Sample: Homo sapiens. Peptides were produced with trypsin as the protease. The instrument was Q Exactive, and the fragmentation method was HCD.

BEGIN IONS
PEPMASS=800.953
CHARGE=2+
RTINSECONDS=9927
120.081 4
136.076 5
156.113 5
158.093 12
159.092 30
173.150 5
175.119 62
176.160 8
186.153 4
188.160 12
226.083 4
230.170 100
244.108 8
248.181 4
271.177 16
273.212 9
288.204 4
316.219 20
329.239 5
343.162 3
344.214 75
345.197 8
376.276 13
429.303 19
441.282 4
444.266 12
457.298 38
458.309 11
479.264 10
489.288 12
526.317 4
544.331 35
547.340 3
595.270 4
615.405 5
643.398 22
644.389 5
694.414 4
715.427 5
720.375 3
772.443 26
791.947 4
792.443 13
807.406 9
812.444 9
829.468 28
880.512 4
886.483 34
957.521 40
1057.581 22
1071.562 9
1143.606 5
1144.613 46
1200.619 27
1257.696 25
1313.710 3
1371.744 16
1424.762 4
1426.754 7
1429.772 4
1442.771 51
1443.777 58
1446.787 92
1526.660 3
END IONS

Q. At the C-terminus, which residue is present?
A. Arginine, written R.

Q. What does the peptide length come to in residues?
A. A total of 12 residues.

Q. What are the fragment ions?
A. y1 +R = 175.119; y2 +L = 288.204; y4 +GI = 458.309; y5 +W = 644.389; y6 +A = 715.427; y7 +N = 829.468; y9 +VE = 1057.581; y10 +S = 1144.613; y11 +L = 1257.696; b1 +(tmt)-N = 344.214; b2 +L = 457.298; b3 +S = 544.331; b4 +V = 643.398; b5 +E = 772.443; b6 +N = 886.483; b7 +A = 957.521; b8 +W = 1143.606; b9 +G = 1200.619; b10 +I = 1313.710; y1-NH3 = 158.093; y2-NH3 = 271.177; y4-NH3 = 441.282; y7-NH3 = 812.444; b3-H2O = 526.317; a1 = 316.219; a2 = 429.303; a4 = 615.405; precursor-H2O++ = 791.947; precursor-NH3++ = 792.443; internal WG = 244.108; internal VEN = 343.162; imm W = 159.092; tag ion = 230.170

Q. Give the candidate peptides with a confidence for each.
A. (tmt)-NLSVENAWGILR (99%)